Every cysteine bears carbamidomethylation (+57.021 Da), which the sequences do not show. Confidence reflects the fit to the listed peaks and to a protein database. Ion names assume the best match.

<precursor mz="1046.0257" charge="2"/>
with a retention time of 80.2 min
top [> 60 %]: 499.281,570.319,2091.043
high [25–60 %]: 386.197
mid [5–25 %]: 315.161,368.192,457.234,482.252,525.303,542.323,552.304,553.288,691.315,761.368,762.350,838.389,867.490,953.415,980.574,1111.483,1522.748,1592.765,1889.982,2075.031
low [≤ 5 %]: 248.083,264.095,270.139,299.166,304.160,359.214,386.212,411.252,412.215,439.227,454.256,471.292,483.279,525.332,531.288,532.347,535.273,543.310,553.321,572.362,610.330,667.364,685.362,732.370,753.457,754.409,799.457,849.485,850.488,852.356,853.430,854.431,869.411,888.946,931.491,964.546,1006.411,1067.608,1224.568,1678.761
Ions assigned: 304.160 is y2 +ER; 531.288 is y4 +NL; 691.315 is y5 +C; 838.389 is y6 +F; 953.415 is y7 +D; 1111.483 is y9 +SA; 1224.568 is y10 +L; 761.368 is y13²⁺ +PSI; 1592.765 is y14 +A; 853.430 is y15²⁺ +I; 888.946 is y16²⁺ +A; 1889.982 is y17 +I; 315.161 is b3 +SNI; 386.197 is b4 +A; 499.281 is b5 +I; 570.319 is b6 +A; 754.409 is b8 +PS; 867.490 is b9 +I; 980.574 is b10 +L; 1067.608 is b11 +S; 368.192 is b4-H2O; 482.252 is b5-NH3; 552.304 is b6-H2O; 553.288 is b6-NH3; 849.485 is b9-H2O; 471.292 is a5; 2091.043 is parent
Interpretation: SNIAIAPSILSADFCNLER, almost certain
Mods: only the fixed ones
Formula: C90H147N25O30S
Calculated monoisotopic mass: 2090.0466 Da
Precursor error: -4.7 ppm
Matched intensity: 77%
Cleavages seen: 14 of 18

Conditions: Protein digestion was performed with trypsin.